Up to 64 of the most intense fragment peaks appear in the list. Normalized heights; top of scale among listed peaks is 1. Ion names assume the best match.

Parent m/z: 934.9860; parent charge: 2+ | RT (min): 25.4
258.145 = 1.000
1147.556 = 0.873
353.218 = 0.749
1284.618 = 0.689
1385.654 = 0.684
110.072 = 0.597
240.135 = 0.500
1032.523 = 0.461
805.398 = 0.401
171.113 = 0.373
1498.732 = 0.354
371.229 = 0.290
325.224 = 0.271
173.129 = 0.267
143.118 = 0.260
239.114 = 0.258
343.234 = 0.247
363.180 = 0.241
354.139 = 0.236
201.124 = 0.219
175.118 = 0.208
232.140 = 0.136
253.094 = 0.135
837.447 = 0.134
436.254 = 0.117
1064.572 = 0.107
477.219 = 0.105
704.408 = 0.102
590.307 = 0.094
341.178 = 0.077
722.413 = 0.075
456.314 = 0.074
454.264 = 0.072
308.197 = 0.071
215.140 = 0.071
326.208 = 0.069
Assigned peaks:
y1 +R: 175.118
y2 +G: 232.140
y3 +M: 363.180
y4 +N: 477.219
y5 +L: 590.307
y7 +SQ: 805.398
y9 +VQ: 1032.523
y10 +D: 1147.556
y11 +H: 1284.618
y12 +T: 1385.654
y13 +L: 1498.732
b2 +GL: 171.113
b3 +S: 258.145
b4 +I: 371.229
b7 +LTH: 722.413
b8 +D: 837.447
b10 +VQ: 1064.572
b3-H2O: 240.135
b4-H2O: 353.218
b7-H2O: 704.408
a2: 143.118
a4: 343.234
internal LS-CO: 173.129
internal LS: 201.124
internal LT: 215.140
internal TH: 239.114
internal HD: 253.094
internal THD: 354.139
imm. H: 110.072
Possible peptides:
- GLSILTHDVQSQLNMGR, almost certain
Modifications: none; Calculated mass: 1867.9574 Da; Precursor error: +0.0 ppm; Intensity explained: 93%; Backbone bonds with an ion: 13 of 16; Protein match: Talin rod domain-containing protein 1 (TLNRD1, Q9H1K6); Species: Homo sapiens; Precursor neutral mass: 1867.957 Da

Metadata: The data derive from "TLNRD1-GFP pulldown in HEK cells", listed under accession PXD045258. Organism: Homo sapiens. Sample details: strain: HEK293T; material: cell lysate; genotype: transient expression of GFP-TLNRD1; treatment: GFP-TLNRD1 bait; medium: DMEM with 10% fetal bovine serum; extract: GFP-Trap pulldown. enzyme=trypsin. Instrument: Orbitrap Fusion Lumos, HCD.